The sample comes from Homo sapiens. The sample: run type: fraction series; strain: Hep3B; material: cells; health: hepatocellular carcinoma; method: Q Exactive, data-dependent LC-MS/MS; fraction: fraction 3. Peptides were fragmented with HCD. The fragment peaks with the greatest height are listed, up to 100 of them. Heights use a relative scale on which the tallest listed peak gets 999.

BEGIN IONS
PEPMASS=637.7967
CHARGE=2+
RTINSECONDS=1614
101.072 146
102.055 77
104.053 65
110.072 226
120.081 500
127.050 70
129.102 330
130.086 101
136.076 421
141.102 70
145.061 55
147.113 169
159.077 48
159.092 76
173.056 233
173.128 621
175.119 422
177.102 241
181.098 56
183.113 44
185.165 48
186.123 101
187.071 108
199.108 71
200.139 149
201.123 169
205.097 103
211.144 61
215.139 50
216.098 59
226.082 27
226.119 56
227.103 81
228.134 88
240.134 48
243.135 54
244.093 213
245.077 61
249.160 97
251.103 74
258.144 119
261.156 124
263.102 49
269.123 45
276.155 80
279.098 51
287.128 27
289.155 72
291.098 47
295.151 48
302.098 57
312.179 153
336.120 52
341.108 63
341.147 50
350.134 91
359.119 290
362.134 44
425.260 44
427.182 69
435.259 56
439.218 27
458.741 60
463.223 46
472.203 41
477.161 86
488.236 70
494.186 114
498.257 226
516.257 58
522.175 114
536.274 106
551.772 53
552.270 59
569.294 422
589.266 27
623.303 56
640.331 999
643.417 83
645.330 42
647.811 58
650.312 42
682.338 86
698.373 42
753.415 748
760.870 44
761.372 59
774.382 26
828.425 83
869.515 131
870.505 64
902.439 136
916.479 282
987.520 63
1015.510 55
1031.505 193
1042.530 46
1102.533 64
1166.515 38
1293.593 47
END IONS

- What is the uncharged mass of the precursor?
  1273.579 Da, found by subtracting 1.00728 from the m/z and multiplying the difference by 2.

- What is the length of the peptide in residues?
  Residue count: 11.

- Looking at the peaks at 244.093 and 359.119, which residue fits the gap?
  The two peaks differ by 115.026; this matches aspartate (D), residue mass 115.027.

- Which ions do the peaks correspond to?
  175.119 -> y1 +R; 312.179 -> y2 +H; 498.257 -> y3 +W; 569.294 -> y4 +A; 640.331 -> y5 +A; 753.415 -> y6 +L; 916.479 -> y7 +Y; 458.741 -> y7²⁺; 1031.505 -> y8 +D; 516.257 -> y8²⁺; 1102.533 -> y9 +A; 551.772 -> y9²⁺; 173.056 -> b2 +GD; 244.093 -> b3 +A; 359.119 -> b4 +D; 295.151 -> y2-NH3; 552.270 -> y4-NH3; 623.303 -> y5-NH3; 226.082 -> b3-H2O; 341.108 -> b4-H2O; 145.061 -> a2; 216.098 -> a3; 159.077 -> internal DA-CO; 187.071 -> internal DA; 251.103 -> internal DY-CO; 279.098 -> internal DY; 302.098 -> internal DAD; 350.134 -> internal ADY; 110.072 -> immonium H; 136.076 -> immonium Y; 159.092 -> immonium W

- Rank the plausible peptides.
  GDADYLAAWHR 0.99